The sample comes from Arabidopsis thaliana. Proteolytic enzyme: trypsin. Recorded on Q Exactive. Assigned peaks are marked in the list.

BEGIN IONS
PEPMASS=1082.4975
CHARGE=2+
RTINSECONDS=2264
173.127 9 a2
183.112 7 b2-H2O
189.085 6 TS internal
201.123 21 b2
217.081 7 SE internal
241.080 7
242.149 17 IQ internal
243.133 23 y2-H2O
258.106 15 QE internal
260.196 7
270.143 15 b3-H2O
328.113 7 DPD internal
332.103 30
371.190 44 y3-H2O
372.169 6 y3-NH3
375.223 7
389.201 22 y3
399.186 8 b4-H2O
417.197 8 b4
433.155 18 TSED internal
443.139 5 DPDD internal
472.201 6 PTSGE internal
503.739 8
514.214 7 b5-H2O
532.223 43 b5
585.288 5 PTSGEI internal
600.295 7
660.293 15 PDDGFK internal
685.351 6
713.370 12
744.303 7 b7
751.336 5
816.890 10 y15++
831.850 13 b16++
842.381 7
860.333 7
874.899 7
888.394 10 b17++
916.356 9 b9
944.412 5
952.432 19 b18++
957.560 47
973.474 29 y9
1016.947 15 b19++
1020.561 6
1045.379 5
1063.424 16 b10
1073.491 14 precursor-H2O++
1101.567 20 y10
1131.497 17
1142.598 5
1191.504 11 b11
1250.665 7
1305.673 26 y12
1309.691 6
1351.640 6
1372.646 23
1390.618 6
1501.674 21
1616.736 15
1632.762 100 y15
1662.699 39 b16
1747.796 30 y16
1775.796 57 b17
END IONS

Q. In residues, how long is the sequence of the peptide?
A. Number of residues: 20.

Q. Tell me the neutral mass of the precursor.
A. The expression (m/z − 1.00728) × 2 evaluates to 2162.980 Da.

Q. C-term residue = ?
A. Leucine or isoleucine, symbol L/I.

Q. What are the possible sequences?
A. VTSEDPDDGFKPTSGEIQEL
ID confidence: confident, 99%
Alternatives: n/a

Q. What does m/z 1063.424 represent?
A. m/z 1063.424 is due to b10, that is, the first 10 residues (VTSEDPDDGF), charge 1+.

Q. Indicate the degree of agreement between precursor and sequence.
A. -2.4 ppm, based on a calculated m/z of 1082.5000.